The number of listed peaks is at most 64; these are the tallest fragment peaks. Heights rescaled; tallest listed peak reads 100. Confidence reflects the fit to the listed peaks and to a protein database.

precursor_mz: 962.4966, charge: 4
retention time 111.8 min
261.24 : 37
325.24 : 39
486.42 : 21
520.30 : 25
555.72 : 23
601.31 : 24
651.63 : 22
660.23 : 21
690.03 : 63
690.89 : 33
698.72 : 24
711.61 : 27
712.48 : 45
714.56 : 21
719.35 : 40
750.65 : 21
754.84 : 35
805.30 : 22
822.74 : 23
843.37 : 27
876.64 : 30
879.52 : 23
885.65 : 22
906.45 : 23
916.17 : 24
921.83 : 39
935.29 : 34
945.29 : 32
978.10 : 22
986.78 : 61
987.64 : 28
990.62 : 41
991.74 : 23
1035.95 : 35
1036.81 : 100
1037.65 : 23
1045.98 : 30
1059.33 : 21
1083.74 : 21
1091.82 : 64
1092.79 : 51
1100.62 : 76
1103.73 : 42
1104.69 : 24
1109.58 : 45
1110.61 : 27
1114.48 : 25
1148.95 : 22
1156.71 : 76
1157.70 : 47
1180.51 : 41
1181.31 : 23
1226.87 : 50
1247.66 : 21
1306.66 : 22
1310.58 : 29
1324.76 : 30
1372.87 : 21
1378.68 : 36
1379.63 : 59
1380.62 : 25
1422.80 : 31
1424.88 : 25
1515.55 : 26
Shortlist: {"IPVKYLEFISECIIQVLQSKHPGDFGADAQGAMNK": 0.99}
Modified residues: none
Monoisotopic mass: 3845.9485 Da
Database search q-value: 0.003
Precursor neutral mass: 3845.957 Da
Order taken from the database: I1-Y5, E7-F8, S10-C12, I14-Q15, L17-Q18, K20-H21, P22-D24, F25-D28, A29-Q30, G31-M33, N34-K35
Fragment matches:
261.24 : 37 [y2]
325.24 : 39 [?]
486.42 : 21 [?]
520.30 : 25 [y5]
555.72 : 23 [?]
601.31 : 24 [b5]
651.63 : 22 [?]
660.23 : 21 [?]
690.03 : 63 [y14^2]
690.89 : 33 [?]
698.72 : 24 [?]
711.61 : 27 [?]
712.48 : 45 [?]
714.56 : 21 [b6]
719.35 : 40 [y7]
750.65 : 21 [?]
754.84 : 35 [?]
805.30 : 22 [?]
822.74 : 23 [y16^2]
843.37 : 27 [?]
876.64 : 30 [?]
879.52 : 23 [?]
885.65 : 22 [?]
906.45 : 23 [?]
916.17 : 24 [?]
921.83 : 39 [?]
935.29 : 34 [?]
945.29 : 32 [?]
978.10 : 22 [?]
986.78 : 61 [y19^2]
987.64 : 28 [?]
990.62 : 41 [b8]
991.74 : 23 [b8 iso1]
1035.95 : 35 [y20^2]
1036.81 : 100 [?]
1037.65 : 23 [?]
1045.98 : 30 [?]
1059.33 : 21 [b18^2]
1083.74 : 21 [?]
1091.82 : 64 [?]
1092.79 : 51 [?]
1100.62 : 76 [?]
1103.73 : 42 [b9]
1104.69 : 24 [b9 iso1]
1109.58 : 45 [y11]
1110.61 : 27 [y11 iso1]
1114.48 : 25 [?]
1148.95 : 22 [?]
1156.71 : 76 [y22^2]
1157.70 : 47 [?]
1180.51 : 41 [?]
1181.31 : 23 [?]
1226.87 : 50 [?]
1247.66 : 21 [?]
1306.66 : 22 [?]
1310.58 : 29 [?]
1324.76 : 30 [?]
1372.87 : 21 [y26^2]
1378.68 : 36 [y14]
1379.63 : 59 [?]
1380.62 : 25 [?]
1422.80 : 31 [b12]
1424.88 : 25 [?]
1515.55 : 26 [?]

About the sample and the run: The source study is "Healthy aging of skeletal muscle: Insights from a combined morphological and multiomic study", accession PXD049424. This sample is of Homo sapiens origin. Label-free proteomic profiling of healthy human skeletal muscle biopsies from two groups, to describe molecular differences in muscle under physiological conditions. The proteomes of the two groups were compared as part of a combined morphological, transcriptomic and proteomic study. Experimental condition: material: skeletal muscle biopsy; clinical group: healthy (no neuromuscular disorder); extract: whole tissue protein lysate, tryptic digest. Proteins were proteolysed with trypsin. Instrument = Orbitrap Fusion Lumos; fragmentation = HCD. Fragments were measured at unit resolution, so match them within 0.5 m/z.